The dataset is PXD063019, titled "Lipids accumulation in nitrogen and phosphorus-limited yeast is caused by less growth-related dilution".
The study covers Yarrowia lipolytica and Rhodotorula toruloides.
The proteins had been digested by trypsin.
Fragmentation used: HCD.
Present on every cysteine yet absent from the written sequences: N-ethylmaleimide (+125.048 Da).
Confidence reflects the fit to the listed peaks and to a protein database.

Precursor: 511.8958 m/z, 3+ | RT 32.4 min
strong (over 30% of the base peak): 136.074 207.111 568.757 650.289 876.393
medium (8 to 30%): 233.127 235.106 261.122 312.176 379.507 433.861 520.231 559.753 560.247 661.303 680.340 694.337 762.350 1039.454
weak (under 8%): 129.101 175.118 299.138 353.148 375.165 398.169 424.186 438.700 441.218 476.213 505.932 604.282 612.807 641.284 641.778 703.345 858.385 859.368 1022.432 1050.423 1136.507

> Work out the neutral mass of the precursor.
Using (m/z − 1.00728) × 3, the mass is 1532.666 Da.

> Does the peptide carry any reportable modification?
Negative.

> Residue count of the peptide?
The peptide has 12 residues.

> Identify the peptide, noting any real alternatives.
AYYPYNTGYEHR, probability 99%

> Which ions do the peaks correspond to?
immonium Y: 136.074
y1: 175.118
a2: 207.111
internal YP-CO: 233.127
b2: 235.106
internal YP: 261.122
y2: 312.176
internal PYN: 375.165
y9^3+: 379.507
b3: 398.169
internal YYP: 424.186
y10^3+: 433.861
y7^2+: 438.700
y3: 441.218
internal PYNT: 476.213
y8^2+: 520.231
y9-H2O^2+: 559.753
y9-NH3^2+: 560.247
y9^2+: 568.757
y4: 604.282
y10-H2O^2+: 641.284
y10-NH3^2+: 641.778
y10^2+: 650.289
y5: 661.303
y6: 762.350
y7-H2O: 858.385
y7-NH3: 859.368
y7: 876.393
y8-NH3: 1022.432
y8: 1039.454
y9: 1136.507